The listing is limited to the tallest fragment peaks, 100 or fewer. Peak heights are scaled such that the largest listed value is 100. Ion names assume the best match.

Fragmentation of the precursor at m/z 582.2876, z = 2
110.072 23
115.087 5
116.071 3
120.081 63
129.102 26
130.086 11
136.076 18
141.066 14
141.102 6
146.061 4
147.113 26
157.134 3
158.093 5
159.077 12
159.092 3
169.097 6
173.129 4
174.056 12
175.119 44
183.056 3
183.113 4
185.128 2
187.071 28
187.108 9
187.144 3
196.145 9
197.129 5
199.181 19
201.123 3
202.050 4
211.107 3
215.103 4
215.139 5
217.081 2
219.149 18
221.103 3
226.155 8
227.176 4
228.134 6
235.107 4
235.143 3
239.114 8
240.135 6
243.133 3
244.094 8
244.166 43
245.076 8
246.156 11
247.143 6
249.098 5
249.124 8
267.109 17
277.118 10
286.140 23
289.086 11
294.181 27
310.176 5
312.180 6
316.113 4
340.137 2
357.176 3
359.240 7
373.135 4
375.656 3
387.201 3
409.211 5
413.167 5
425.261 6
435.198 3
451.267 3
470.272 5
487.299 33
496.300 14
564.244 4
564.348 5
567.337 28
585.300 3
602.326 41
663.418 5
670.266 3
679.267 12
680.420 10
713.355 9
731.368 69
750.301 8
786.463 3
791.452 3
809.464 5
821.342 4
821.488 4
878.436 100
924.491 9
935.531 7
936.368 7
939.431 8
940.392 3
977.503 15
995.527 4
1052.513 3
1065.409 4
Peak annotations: {"y1 +R": 175.119, "y2 +A": 246.156, "y3 +L": 359.240, "y4 +Q": 487.299, "y5 +D": 602.326, "y6 +E": 731.368, "y7 +F": 878.436, "y8 +V": 977.503, "b2 +AD": 187.071, "b3 +V": 286.140, "y1-NH3": 158.093, "y4-NH3": 470.272, "y5-NH3": 585.300, "y6-H2O": 713.355, "a2": 159.077, "LA-CO internal": 157.134, "LA internal": 185.128, "DV-CO internal": 187.108, "DV internal": 215.103, "ED-CO internal": 217.081, "VF-CO internal": 219.149, "DQ internal": 244.094, "ED internal": 245.076, "VF internal": 247.143, "FE-CO internal": 249.124, "FE internal": 277.118, "DQL internal": 357.176, "EDQ internal": 373.135, "Imm-F": 120.081}
Best hit: ADVFEDQLAR
P(correct): 99%
PTMs: none
Chemical formula: C50H78N14O18
Calculated mass: 1162.5619 Da
Precursor mass error: -1.0 ppm
Bond coverage: 8 of 9
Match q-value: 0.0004
Observed mass: 1162.561 Da
Order not shown by the fragments: A1-D2

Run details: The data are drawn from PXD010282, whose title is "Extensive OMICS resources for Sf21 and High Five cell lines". The study's record names Spodoptera frugiperda and Trichoplusia ni. Sample conditions: strain: Sf21; material: cells; extract: tryptic peptides, high pH reversed-phase prefractionated; method: MaxQuant Andromeda peak list, HCD FTMS. Peptides were generated by digestion with trypsin. The peak lists were processed by MaxQuant, which moves fragments of known charge to their 1+ m/z.